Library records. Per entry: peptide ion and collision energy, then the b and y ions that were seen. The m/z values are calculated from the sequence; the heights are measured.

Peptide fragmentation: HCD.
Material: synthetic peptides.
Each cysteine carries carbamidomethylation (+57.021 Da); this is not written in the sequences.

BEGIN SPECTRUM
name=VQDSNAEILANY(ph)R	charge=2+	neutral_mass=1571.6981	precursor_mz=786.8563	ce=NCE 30
| mz | Abund [%] | annotation |
| :--- | :--- | :--- |
| 175.119 | 17 | y1 |
| 228.134 | 49 | b2 |
| 343.161 | 24 | b3 |
| 418.149 | 9 | y2 |
| 532.192 | 34 | y3 |
| 603.229 | 68 | y4 |
| 716.313 | 100 | y5 |
| 744.316 | 9 | b7 |
| 829.397 | 76 | y6 |
| 958.439 | 47 | y7 |
| 1029.476 | 51 | y8 |
| 1143.519 | 22 | y9 |
| 1230.551 | 37 | y10 |
| 1345.578 | 88 | y11 |
END SPECTRUM

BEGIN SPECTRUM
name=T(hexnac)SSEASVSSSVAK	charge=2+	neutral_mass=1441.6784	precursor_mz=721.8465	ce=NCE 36
| mz | Abund [%] | annotation |
| :--- | :--- | :--- |
| 147.113 | 8 | y1 |
| 218.150 | 20 | y2 |
| 317.218 | 9 | y3 |
| 404.250 | 27 | y4 |
| 491.282 | 36 | y5 |
| 578.314 | 100 | y6 |
| 677.383 | 29 | y7 |
| 764.415 | 59 | y8 |
| 835.452 | 47 | y9 |
| 964.495 | 14 | y10 |
| 1051.527 | 29 | y11 |
| 1138.559 | 5 | y12 |
END SPECTRUM

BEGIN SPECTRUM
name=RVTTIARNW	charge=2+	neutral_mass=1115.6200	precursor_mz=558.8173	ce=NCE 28
| mz | Abund [%] | annotation |
| :--- | :--- | :--- |
| 205.097 | 20 | y1 |
| 256.177 | 8 | b2 |
| 319.140 | 25 | y2 |
| 357.224 | 7 | b3 |
| 399.751 | 100 | b7^2 |
| 456.772 | 79 | b8^2 |
| 571.356 | 26 | b5 |
| 642.393 | 30 | b6 |
| 659.362 | 9 | y5 |
| 760.410 | 11 | y6 |
| 861.458 | 24 | y7 |
| 960.526 | 40 | y8 |
END SPECTRUM

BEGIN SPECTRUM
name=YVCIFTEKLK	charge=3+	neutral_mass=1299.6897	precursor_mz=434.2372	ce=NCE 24
| mz | Abund [%] | annotation |
| :--- | :--- | :--- |
| 147.113 | 5 | y1 |
| 260.197 | 3 | y2 |
| 263.139 | 14 | b2 |
| 309.695 | 3 | y5^2 |
| 383.229 | 5 | y6^2 |
| 388.292 | 5 | y3 |
| 423.170 | 11 | b3 |
| 439.771 | 5 | y7^2 |
| 517.334 | 10 | y4 |
| 519.786 | 100 | y8^2 |
| 536.254 | 5 | b4 |
| 569.320 | 38 | y9^2 |
| 618.382 | 27 | y5 |
| 765.451 | 45 | y6 |
| 878.535 | 10 | y7 |
| 1038.565 | 2 | y8 |
END SPECTRUM

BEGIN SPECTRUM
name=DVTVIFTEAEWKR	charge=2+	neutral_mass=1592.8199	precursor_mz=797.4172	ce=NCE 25
| mz | Abund [%] | annotation |
| :--- | :--- | :--- |
| 175.119 | 8 | y1 |
| 215.103 | 10 | b2 |
| 303.214 | 3 | y2 |
| 316.150 | 32 | b3 |
| 415.219 | 46 | b4 |
| 489.293 | 10 | y3 |
| 528.303 | 23 | b5 |
| 533.769 | 6 | y8^2 |
| 590.311 | 21 | y9^2 |
| 618.336 | 8 | y4 |
| 639.846 | 21 | y10^2 |
| 675.371 | 6 | b6 |
| 689.373 | 15 | y5 |
| 690.370 | 56 | y11^2 |
| 739.904 | 7 | y12^2 |
| 776.419 | 4 | b7 |
| 818.416 | 17 | y6 |
| 905.461 | 2 | b8 |
| 919.463 | 42 | y7 |
| 976.499 | 2 | b9 |
| 1066.532 | 100 | y8 |
| 1105.541 | 3 | b10 |
| 1179.616 | 69 | y9 |
| 1278.684 | 12 | y10 |
| 1379.732 | 8 | y11 |
END SPECTRUM

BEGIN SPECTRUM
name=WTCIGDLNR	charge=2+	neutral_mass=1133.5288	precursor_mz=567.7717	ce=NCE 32
| mz | Abund [%] | annotation |
| :--- | :--- | :--- |
| 175.119 | 10 | y1 |
| 288.134 | 13 | b2 |
| 289.162 | 6 | y2 |
| 402.246 | 26 | y3 |
| 424.208 | 6 | y7^2 |
| 448.165 | 7 | b3 |
| 517.273 | 10 | y4 |
| 574.294 | 89 | y5 |
| 687.378 | 49 | y6 |
| 847.409 | 100 | y7 |
| 948.457 | 48 | y8 |
END SPECTRUM

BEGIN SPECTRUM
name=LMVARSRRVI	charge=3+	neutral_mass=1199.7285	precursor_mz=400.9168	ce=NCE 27
| mz | Abund [%] | annotation |
| :--- | :--- | :--- |
| 245.132 | 8 | b2 |
| 387.271 | 6 | y3 |
| 429.275 | 11 | y7^2 |
| 478.809 | 69 | y8^2 |
| 485.790 | 6 | b8^2 |
| 535.324 | 8 | b9^2 |
| 543.373 | 6 | y4 |
| 544.329 | 100 | y9^2 |
END SPECTRUM

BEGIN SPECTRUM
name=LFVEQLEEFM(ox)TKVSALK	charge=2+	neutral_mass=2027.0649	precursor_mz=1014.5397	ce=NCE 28
| mz | Abund [%] | annotation |
| :--- | :--- | :--- |
| 147.113 | 29 | y1 |
| 260.197 | 32 | y2 |
| 261.160 | 100 | b2 |
| 331.234 | 13 | y3 |
| 360.228 | 39 | b3 |
| 418.266 | 69 | y4 |
| 489.271 | 51 | b4 |
| 517.334 | 29 | y5 |
| 617.329 | 52 | b5 |
| 645.429 | 9 | y6 |
| 730.413 | 36 | b6 |
| 746.477 | 9 | y7 |
| 770.408 | 37 | y13^2 |
| 834.929 | 46 | y14^2 |
| 859.456 | 11 | b7 |
| 884.464 | 86 | y15^2 |
| 893.512 | 31 | y8 |
| 957.998 | 11 | y16^2 |
| 988.499 | 15 | b8 |
| 1040.581 | 46 | y9 |
| 1169.623 | 53 | y10 |
| 1298.666 | 92 | y11 |
| 1411.750 | 59 | y12 |
| 1539.809 | 13 | y13 |
END SPECTRUM

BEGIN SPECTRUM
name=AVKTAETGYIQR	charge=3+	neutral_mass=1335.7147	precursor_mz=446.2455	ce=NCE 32
| mz | Abund [%] | annotation |
| :--- | :--- | :--- |
| 171.113 | 9 | b2 |
| 175.119 | 37 | y1 |
| 208.634 | 4 | y3^2 |
| 290.166 | 5 | y4^2 |
| 303.178 | 52 | y2 |
| 400.255 | 4 | b4 |
| 416.262 | 100 | y3 |
| 471.293 | 7 | b5 |
| 579.325 | 46 | y4 |
| 600.335 | 10 | b6 |
| 636.346 | 67 | y5 |
| 737.394 | 20 | y6 |
| 758.404 | 9 | b8 |
| 937.474 | 7 | y8 |
| 1038.521 | 10 | y9 |
END SPECTRUM

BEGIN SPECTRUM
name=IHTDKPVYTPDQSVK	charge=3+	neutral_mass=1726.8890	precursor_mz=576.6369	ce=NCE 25
| mz | Abund [%] | annotation |
| :--- | :--- | :--- |
| 147.113 | 11 | y1 |
| 251.150 | 67 | b2 |
| 337.179 | 19 | y6^2 |
| 346.690 | 4 | b6^2 |
| 352.198 | 7 | b3 |
| 387.703 | 11 | y7^2 |
| 396.224 | 19 | b7^2 |
| 461.272 | 15 | y4 |
| 477.756 | 11 | b8^2 |
| 528.280 | 22 | b9^2 |
| 567.295 | 11 | y10^2 |
| 595.320 | 7 | b5 |
| 634.320 | 7 | b11^2 |
| 673.352 | 67 | y6 |
| 688.856 | 4 | y12^2 |
| 698.349 | 15 | b12^2 |
| 739.380 | 100 | y13^2 |
| 741.865 | 7 | b13^2 |
| 774.399 | 33 | y7 |
| 791.399 | 7 | b14^2 |
| 807.910 | 7 | y14^2 |
| 937.463 | 30 | y8 |
| 954.504 | 4 | b8 |
| 1055.552 | 7 | b9 |
| 1133.584 | 15 | y10 |
END SPECTRUM

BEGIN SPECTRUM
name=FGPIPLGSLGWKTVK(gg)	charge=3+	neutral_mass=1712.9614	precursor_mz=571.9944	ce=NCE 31
| mz | Abund [%] | annotation |
| :--- | :--- | :--- |
| 205.097 | 10 | b2 |
| 261.156 | 24 | y1 |
| 302.150 | 13 | b3 |
| 360.224 | 3 | y2 |
| 415.234 | 11 | b4 |
| 461.272 | 3 | y3 |
| 512.287 | 2 | b5 |
| 545.306 | 3 | y9^2 |
| 589.367 | 8 | y4 |
| 601.848 | 3 | y10^2 |
| 625.371 | 1 | b6 |
| 650.375 | 100 | y11^2 |
| 706.917 | 4 | y12^2 |
| 755.443 | 6 | y13^2 |
| 769.424 | 8 | b8 |
| 775.446 | 16 | y5 |
| 783.954 | 6 | y14^2 |
| 832.468 | 24 | y6 |
| 939.530 | 2 | b10 |
| 945.552 | 3 | y7 |
| 1032.584 | 5 | y8 |
| 1089.605 | 13 | y9 |
| 1202.689 | 2 | y10 |
| 1299.742 | 3 | y11 |
END SPECTRUM

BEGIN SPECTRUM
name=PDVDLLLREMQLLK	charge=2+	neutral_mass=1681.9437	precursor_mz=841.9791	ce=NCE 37
| mz | Abund [%] | annotation |
| :--- | :--- | :--- |
| 147.113 | 71 | y1 |
| 213.087 | 100 | b2 |
| 260.197 | 41 | y2 |
| 312.155 | 26 | b3 |
| 373.281 | 21 | y3 |
| 427.182 | 52 | b4 |
| 526.293 | 18 | b9^2 |
| 540.266 | 23 | b5 |
| 653.350 | 11 | b6 |
| 655.842 | 29 | b11^2 |
| 1030.608 | 25 | y8 |
| 1143.692 | 18 | y9 |
| 1182.619 | 44 | b10 |
| 1256.776 | 22 | y10 |
| 1310.677 | 47 | b11 |
| 1423.761 | 26 | b12 |
| 1536.845 | 15 | b13 |
| 1585.898 | 13 | y13 |
END SPECTRUM